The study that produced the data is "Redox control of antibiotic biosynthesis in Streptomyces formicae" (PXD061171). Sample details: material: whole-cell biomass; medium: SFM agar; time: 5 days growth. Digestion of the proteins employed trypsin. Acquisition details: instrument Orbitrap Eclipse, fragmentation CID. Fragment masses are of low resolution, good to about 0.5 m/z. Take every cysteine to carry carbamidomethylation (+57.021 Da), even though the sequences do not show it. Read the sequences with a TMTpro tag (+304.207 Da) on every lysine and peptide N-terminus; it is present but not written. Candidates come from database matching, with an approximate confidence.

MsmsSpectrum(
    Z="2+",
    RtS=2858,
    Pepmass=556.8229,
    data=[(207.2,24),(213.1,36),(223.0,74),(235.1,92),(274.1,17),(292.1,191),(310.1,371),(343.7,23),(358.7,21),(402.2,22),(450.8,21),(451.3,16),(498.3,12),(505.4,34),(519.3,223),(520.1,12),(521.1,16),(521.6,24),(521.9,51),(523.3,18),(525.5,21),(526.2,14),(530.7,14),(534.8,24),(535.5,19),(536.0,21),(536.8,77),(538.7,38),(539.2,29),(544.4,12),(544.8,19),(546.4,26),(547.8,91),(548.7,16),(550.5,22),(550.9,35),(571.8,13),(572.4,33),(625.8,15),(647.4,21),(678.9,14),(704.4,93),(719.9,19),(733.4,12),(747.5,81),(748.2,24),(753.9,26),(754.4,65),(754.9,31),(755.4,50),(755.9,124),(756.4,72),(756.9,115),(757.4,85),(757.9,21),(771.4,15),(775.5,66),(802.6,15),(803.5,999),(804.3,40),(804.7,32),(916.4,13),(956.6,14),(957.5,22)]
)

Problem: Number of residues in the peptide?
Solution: Number of residues: 9.

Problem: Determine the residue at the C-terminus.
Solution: That is glycine (G).

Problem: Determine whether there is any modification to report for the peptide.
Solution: None to report.

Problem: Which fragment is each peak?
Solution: b6 (803.5), y3 (310.1), b8(2+) (519.3), y3-18 (292.1), b5 (704.4), prec-18(2+) (547.8), a6 (775.5), y2 (213.1), b3 (546.4), b4 (647.4)

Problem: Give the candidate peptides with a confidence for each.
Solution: AAVTGVPHG
How sure: very strong, 99%
Runners-up: none in contention

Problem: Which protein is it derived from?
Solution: Carrier domain-containing protein (KY5_2298c, A0A291Q723), residues 2371 to 2379.